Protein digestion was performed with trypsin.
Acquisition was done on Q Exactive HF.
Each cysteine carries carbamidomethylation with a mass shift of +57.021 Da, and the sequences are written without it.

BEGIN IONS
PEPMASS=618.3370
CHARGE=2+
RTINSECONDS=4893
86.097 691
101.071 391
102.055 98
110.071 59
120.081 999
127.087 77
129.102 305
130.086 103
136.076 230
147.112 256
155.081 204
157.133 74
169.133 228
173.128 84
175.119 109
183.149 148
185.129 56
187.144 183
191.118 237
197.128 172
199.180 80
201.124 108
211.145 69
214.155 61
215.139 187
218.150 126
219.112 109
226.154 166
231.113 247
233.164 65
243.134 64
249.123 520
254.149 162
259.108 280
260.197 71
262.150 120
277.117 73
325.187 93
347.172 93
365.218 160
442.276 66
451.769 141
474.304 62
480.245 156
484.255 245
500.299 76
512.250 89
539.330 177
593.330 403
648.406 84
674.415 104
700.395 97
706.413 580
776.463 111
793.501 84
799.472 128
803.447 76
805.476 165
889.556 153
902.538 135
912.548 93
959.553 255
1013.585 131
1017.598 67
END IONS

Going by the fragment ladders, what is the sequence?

Precursor at m/z 618.3370 and 2+, hence neutral mass 1234.659 Da.

For the y series, read from the C-terminus and start from water plus a proton (19.018):
y1 147.112: +128.094 = K
y2 218.150: +71.038 = A
y3 365.218: +147.068 = F
y4 480.245: +115.027 = D
y5 593.330: +113.085 = L/I
y6 706.413: +113.083 = L/I
y7 805.476: +99.063 = V
y8 902.538: +97.062 = P
y9 959.553: +57.015 = G
The gap from the last y ion to the whole peptide (MH+) is 276.11, which corresponds to a gap consistent with E + F

That gives [gap 276.11]GPVLLDFAK; these steps do not settle the rest. Read L as L or I.

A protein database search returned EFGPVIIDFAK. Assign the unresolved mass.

The gap of 276.11 is EF, calculated 276.111.
Its calculated mass is 1234.660 Da, and the precursor gives 1234.659.

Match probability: 99%
Explained peaks:
147.112	y1
218.150	y2
365.218	y3
480.245	y4
593.330	y5
706.413	y6
805.476	y7
902.538	y8
451.769	y8^2
959.553	y9
277.117	b2
129.102	y1-18
130.086	y1-17
201.124	y2-17
259.108	b2-18
512.250	b5-18
102.055	a1
249.123	a2
127.087	internal-GP-28
155.081	internal-GP
169.133	internal-PV-28
191.118	internal-FA-28
197.128	internal-PV
219.112	internal-FA
254.149	internal-GPV
86.097	L/I immonium
120.081	F immonium